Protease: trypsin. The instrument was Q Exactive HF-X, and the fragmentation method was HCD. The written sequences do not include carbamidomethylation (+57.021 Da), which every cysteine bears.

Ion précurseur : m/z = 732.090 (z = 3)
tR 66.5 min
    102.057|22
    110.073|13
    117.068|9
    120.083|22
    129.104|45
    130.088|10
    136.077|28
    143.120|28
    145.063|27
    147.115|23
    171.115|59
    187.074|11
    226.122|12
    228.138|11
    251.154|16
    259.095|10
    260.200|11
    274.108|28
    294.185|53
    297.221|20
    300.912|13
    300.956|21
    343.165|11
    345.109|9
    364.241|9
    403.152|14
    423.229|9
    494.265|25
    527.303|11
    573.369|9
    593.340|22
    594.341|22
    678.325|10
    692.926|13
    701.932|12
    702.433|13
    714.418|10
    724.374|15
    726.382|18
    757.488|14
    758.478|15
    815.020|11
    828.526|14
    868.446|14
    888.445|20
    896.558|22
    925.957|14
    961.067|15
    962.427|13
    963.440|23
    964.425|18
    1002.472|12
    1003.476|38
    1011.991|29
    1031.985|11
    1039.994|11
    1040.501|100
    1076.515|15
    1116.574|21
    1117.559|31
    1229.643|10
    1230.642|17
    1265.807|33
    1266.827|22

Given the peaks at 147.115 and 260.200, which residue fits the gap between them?
That is a gap of 113.085, so it matches leucine or isoleucine (L/I) (residue mass 113.084).

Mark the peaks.
147.115 y1; 260.200 y2; 573.369 y5; 757.488 y7; 828.526 y8; 1265.807 y12; 701.932 y13^2; 758.478 y14^2; 815.020 y15^2; 896.558 y16^2; 961.067 y17^2; 145.063 b2; 274.108 b3; 403.152 b4; 129.104 y1-H2O; 130.088 y1-NH3; 692.926 y13-H2O^2; 117.068 a2; 364.241 internal-IIH; 527.303 internal-YIIH; 102.057 imm E; 110.073 imm H; 136.077 imm Y; 702.433 y13^2 13C

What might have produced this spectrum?
* SGEEYIIHPIQVAAILAELK (fairly high)

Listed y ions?
y1, y2, y5, y7, y8, y12, y13, y14, y15, y16 and y17.

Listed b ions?
b2, b3 and b4.

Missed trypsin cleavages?
There are none.